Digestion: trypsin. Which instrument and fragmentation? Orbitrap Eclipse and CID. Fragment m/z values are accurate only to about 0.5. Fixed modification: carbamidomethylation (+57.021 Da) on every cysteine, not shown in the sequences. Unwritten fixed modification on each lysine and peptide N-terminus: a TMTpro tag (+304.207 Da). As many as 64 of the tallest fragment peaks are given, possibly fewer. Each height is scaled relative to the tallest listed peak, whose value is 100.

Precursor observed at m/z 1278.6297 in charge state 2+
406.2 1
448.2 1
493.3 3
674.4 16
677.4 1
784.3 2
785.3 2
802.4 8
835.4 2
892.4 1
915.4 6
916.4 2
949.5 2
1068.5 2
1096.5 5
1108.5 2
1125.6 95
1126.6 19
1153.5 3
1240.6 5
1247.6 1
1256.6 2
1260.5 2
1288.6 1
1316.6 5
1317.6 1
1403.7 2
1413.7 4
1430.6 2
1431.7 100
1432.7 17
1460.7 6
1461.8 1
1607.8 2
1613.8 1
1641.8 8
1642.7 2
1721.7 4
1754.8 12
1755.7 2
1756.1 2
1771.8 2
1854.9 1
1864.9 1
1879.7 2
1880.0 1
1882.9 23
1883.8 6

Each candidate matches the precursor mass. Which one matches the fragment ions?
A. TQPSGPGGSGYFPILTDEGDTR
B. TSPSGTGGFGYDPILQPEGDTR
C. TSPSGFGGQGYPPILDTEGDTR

B (TSPSGTGGFGYDPILQPEGDTR). b and y ion matches: 3 for A, 24 for B and 5 for C.

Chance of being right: 99%
Explained peaks: 406.2 b1; 448.2 y4; 493.3 b2; 674.4 y6; 677.4 b4; 784.3 y7-H2O; 802.4 y7; 835.4 b6; 915.4 y8; 916.4 y8 iso1; 949.5 b8; 1096.5 b9; 1108.5 y10-NH3; 1125.6 y10; 1126.6 y10 iso1; 1153.5 b10; 1240.6 y11; 1316.6 b11; 1317.6 b11 iso1; 1413.7 b12-H2O; 1431.7 b12; 1432.7 b12 iso1; 1460.7 y13; 1461.8 y13 iso1; 1641.8 b14; 1642.7 b14 iso1; 1721.7 y16; 1754.8 b15; 1755.7 b15 iso1; 1864.9 b16-H2O; 1882.9 b16; 1883.8 b16 iso1